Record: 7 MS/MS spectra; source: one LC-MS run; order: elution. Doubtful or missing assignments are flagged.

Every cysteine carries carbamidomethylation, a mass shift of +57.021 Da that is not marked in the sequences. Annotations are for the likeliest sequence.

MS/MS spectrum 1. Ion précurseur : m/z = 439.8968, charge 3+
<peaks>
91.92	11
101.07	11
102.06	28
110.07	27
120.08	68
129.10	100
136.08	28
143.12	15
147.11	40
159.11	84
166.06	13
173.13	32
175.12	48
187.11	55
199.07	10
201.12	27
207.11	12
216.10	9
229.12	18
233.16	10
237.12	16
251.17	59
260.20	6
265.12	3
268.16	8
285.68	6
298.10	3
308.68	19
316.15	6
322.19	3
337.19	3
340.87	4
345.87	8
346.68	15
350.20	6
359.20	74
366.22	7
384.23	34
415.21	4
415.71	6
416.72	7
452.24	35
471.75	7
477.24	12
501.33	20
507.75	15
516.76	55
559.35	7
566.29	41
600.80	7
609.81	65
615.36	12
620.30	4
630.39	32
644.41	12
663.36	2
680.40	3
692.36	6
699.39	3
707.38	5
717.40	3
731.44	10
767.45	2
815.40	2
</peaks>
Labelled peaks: 102.06 = imm E, 159.11 = a2, 175.12 = y1, 187.11 = b2, 201.12 = VE-CO internal, 229.12 = VE internal, 251.17 = y4^2, 268.16 = b3-H2O, 308.68 = y5^2, 316.15 = SVE internal, 350.20 = y6-H2O^2, 359.20 = y6^2, 416.72 = y7^2, 452.24 = y8^2, 501.33 = y4, 507.75 = y9-H2O^2, 516.76 = y9^2, 566.29 = y10^2, 600.80 = y11-H2O^2, 609.81 = y11^2, 699.39 = y6-H2O, 717.40 = y6, 815.40 = y7-NH3
Sequence: VSVEADTN[Deamidated]GLRR
Conf.: 0.99

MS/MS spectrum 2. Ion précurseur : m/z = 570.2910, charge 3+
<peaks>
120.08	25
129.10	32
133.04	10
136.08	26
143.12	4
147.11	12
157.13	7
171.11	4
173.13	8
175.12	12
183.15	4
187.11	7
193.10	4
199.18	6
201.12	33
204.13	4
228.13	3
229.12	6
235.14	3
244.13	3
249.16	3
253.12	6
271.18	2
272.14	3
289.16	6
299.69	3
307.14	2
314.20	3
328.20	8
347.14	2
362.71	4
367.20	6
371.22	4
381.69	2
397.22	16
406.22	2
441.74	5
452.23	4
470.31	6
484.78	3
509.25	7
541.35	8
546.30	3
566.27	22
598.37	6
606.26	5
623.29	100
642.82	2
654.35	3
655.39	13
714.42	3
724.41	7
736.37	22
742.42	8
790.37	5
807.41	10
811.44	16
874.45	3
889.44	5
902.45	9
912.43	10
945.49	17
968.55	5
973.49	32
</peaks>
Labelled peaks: 133.04 = imm C(cam), 136.08 = imm Y, 143.12 = IG-CO internal, 171.11 = IG internal, 173.13 = IS-CO internal, 175.12 = y1, 201.12 = IS internal, 228.13 = IGG internal, 271.18 = b5^2, 272.14 = y3-NH3, 289.16 = y3, 299.69 = b6^2, 328.20 = b7^2, 362.71 = b8-H2O^2, 452.23 = y4, 470.31 = b4, 509.25 = y5, 541.35 = b5, 566.27 = y6, 598.37 = b6, 606.26 = y7-NH3, 623.29 = y7, 655.39 = b7, 714.42 = a8, 724.41 = b8-H2O, 736.37 = y8, 742.42 = b8, 807.41 = y9, 874.45 = a9, 902.45 = b9, 945.49 = a10, 973.49 = b10
Sequence: RISIAGGSCAIGGGYGGR
Conf.: 0.75
Next best: something else, probability 0.25

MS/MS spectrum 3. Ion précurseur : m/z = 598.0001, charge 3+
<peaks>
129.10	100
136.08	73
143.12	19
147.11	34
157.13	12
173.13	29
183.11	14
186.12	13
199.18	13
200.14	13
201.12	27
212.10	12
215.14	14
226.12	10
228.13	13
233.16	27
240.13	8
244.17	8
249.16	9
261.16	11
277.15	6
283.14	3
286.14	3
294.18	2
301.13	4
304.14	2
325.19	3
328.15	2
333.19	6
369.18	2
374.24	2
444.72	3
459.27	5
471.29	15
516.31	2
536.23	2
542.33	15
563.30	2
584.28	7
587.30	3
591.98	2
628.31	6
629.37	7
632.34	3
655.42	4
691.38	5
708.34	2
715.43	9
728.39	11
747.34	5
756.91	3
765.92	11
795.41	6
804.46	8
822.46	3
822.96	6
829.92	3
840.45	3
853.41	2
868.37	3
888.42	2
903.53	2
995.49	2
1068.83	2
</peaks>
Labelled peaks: 129.10 = y1-H2O, 147.11 = y1, 233.16 = a2, 261.16 = b2, 333.19 = y2, 516.31 = y8^2, 628.31 = b5-H2O, 691.38 = y5, 756.91 = y12-H2O^2, 765.92 = y12^2, 804.46 = y6, 822.46 = y13^2, 822.96 = y13^2 M+1, 903.53 = y7
Sequence: FLEQQNKVLETKWK as its M+1 isotope
Conf.: 0.99

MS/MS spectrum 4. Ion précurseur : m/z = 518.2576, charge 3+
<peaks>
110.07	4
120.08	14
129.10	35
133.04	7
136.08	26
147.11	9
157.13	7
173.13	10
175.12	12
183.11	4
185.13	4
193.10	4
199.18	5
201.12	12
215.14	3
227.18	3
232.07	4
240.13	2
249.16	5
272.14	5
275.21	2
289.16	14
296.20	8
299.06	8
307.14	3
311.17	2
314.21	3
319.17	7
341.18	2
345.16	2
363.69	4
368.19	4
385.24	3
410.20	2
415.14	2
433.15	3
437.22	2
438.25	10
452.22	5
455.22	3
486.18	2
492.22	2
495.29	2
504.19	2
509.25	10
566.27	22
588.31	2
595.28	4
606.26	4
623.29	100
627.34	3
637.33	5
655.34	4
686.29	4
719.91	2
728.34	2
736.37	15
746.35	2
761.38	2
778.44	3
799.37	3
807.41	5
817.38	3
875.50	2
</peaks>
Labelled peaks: 133.04 = imm C(cam), 136.08 = imm Y, 157.13 = IA-CO internal, 173.13 = a2, 175.12 = y1, 183.11 = b2-H2O, 185.13 = IA internal, 201.12 = b2, 232.07 = CA internal, 272.14 = y3-NH3, 289.16 = y3, 296.20 = b3-H2O, 314.21 = b3, 345.16 = CAI internal, 385.24 = b4, 452.22 = y4, 492.22 = y5-NH3, 509.25 = y5, 566.27 = y6, 606.26 = y7-NH3, 623.29 = y7, 728.34 = b8-H2O, 736.37 = y8, 746.35 = b8, 799.37 = b9-H2O, 807.41 = y9, 817.38 = b9
Sequence: ISIAGGSCAIGGGYGGR
Conf.: 0.75
Next best: something else, probability 0.25

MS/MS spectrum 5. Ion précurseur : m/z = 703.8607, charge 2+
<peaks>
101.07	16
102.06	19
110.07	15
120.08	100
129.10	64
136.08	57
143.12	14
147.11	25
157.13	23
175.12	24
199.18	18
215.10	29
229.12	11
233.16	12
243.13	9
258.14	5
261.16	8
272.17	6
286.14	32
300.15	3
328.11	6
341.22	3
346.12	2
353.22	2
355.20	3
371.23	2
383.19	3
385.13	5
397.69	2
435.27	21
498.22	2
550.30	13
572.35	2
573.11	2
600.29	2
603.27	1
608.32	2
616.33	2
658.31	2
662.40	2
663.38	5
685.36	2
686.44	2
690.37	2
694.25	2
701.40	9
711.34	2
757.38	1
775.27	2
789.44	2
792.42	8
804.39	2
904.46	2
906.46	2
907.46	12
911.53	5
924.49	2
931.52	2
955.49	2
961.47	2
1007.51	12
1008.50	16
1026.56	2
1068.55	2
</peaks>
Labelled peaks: 102.06 = imm E, 120.08 = imm F, 175.12 = y1, 215.10 = b2, 258.14 = a3, 286.14 = b3, 300.15 = DAL internal, 328.11 = TDE-H2O internal, 346.12 = TDE internal, 435.27 = y3, 550.30 = y4, 663.38 = y5, 792.42 = y6, 907.46 = y7, 1008.50 = y8
Sequence: VDALTDEIN[Deamidated]FLR
Conf.: 0.99

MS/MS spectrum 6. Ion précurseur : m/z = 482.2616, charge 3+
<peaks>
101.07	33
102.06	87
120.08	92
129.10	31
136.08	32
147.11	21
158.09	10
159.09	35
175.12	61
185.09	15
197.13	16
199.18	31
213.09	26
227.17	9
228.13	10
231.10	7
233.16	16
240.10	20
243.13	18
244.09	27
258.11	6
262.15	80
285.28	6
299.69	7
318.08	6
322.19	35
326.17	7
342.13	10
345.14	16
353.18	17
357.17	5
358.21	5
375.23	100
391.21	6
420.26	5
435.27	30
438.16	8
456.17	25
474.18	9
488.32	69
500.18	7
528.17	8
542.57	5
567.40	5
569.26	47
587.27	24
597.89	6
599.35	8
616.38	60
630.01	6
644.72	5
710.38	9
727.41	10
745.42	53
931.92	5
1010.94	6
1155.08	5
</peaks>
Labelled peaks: 101.07 = imm Q, 102.06 = a1, 158.09 = y1-NH3, 175.12 = y1, 199.18 = LL-CO internal, 213.09 = b2-H2O, 227.17 = LL internal, 228.13 = NL internal, 231.10 = b2, 240.10 = EQ-H2O internal, 243.13 = LE internal, 244.09 = EN internal, 258.11 = EQ internal, 262.15 = y2, 299.69 = y5-H2O^2, 342.13 = b3-H2O, 345.14 = TEN internal, 357.17 = ENL internal, 358.21 = y3-NH3, 375.23 = y3, 456.17 = b4-H2O, 474.18 = b4, 488.32 = y4, 569.26 = b5-H2O, 587.27 = b5, 599.35 = y5-NH3, 616.38 = y5, 727.41 = y6-H2O, 745.42 = y6
Sequence: Q[Deamidated]TENLLEQLISR
Conf.: 0.95

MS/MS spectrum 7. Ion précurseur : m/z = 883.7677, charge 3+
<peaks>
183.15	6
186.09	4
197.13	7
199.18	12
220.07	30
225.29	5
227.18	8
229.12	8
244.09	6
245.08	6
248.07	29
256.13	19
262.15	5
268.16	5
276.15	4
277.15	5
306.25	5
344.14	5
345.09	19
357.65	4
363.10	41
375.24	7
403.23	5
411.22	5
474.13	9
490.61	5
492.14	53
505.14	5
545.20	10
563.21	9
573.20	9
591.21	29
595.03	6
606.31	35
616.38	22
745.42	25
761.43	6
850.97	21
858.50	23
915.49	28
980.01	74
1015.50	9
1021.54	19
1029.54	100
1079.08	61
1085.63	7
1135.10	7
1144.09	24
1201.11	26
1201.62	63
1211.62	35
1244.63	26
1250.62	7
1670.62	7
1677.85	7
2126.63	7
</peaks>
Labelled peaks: 199.18 = LL-CO internal, 220.07 = a2, 227.18 = LL internal, 229.12 = EV internal, 244.09 = EN internal, 245.08 = DE internal, 248.07 = b2, 262.15 = y2, 344.14 = DEV internal, 345.09 = b3-H2O, 363.10 = b3, 375.24 = y3, 474.13 = b4-H2O, 492.14 = b4, 563.21 = a5, 573.20 = b5-H2O, 591.21 = b5, 616.38 = y5, 745.42 = y6, 850.97 = y14^2, 858.50 = y7, 915.49 = y15^2, 980.01 = y16^2, 1029.54 = y17^2, 1079.08 = y18^2, 1085.63 = y9, 1201.11 = y20^2, 1201.62 = y20^2 M+1, 1244.63 = y21^2
Sequence: CSDEVVEETRQTENLLEQLISR as its M+1 isotope
Conf.: 0.99

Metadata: This sample is of Capra hircus origin. Genome-centric metaproteomics of rumen fluid from lactating cattle and goats fed a control diet or a diet supplemented with corn oil and wheat starch, to describe the metabolic niches of rumen protozoa (ciliates) relative to bacteria and their link to methane emission. This dataset holds goat rumen fluid metaproteomes. Recorded for this sample: material: rumen fluid. The protease here was trypsin. These spectra were measured on Q Exactive HF.